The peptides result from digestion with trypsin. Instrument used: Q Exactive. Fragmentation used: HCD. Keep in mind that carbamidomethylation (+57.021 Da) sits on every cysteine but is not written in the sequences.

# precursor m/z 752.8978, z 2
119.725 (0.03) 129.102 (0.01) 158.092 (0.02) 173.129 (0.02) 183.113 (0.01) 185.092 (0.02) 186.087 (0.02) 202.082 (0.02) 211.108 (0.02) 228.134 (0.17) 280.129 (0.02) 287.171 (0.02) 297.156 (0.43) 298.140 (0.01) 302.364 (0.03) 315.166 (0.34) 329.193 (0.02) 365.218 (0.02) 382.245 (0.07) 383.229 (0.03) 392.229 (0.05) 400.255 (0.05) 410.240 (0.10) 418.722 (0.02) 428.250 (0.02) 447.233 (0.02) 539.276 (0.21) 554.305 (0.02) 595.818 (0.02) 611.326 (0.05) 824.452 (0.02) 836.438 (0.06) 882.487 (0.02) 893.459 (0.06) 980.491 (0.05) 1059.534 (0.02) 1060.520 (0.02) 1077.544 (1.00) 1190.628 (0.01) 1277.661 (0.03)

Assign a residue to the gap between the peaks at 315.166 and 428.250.
The distance between the peaks is 113.084, which fits the residue mass of leucine or isoleucine (L/I), 113.084.

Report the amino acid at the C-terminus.
R, arginine.

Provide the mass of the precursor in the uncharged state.
1503.781 Da, from (m/z − 1.00728) × 2.

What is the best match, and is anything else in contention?
* INSIPSGPQGPQGPR (high, 99%)

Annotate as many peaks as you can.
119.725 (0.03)[none] 129.102 (0.01)[none] 158.092 (0.02)[y1-NH3] 173.129 (0.02)[none] 183.113 (0.01)[none] 185.092 (0.02)[int(PS)] 186.087 (0.02)[int(QG)] 202.082 (0.02)[int(NS)] 211.108 (0.02)[b2-NH3] 228.134 (0.17)[b2] 280.129 (0.02)[none] 287.171 (0.02)[a3] 297.156 (0.43)[b3-H2O] 298.140 (0.01)[b3-NH3] 302.364 (0.03)[none] 315.166 (0.34)[b3] 329.193 (0.02)[y3] 365.218 (0.02)[none] 382.245 (0.07)[none] 383.229 (0.03)[none] 392.229 (0.05)[none] 400.255 (0.05)[a4] 410.240 (0.10)[b4-H2O] 418.722 (0.02)[y8^2+] 428.250 (0.02)[b4] 447.233 (0.02)[y9^2+] 539.276 (0.21)[y11^2+] 554.305 (0.02)[y5] 595.818 (0.02)[y12^2+] 611.326 (0.05)[y6] 824.452 (0.02)[none] 836.438 (0.06)[y8] 882.487 (0.02)[none] 893.459 (0.06)[y9] 980.491 (0.05)[y10] 1059.534 (0.02)[y11-H2O] 1060.520 (0.02)[y11-NH3] 1077.544 (1.00)[y11] 1190.628 (0.01)[y12] 1277.661 (0.03)[y13]

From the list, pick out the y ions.
y3, y5, y6, y8, y9, y10, y11, y12 and y13.

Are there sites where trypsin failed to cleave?
Missed sites: 0.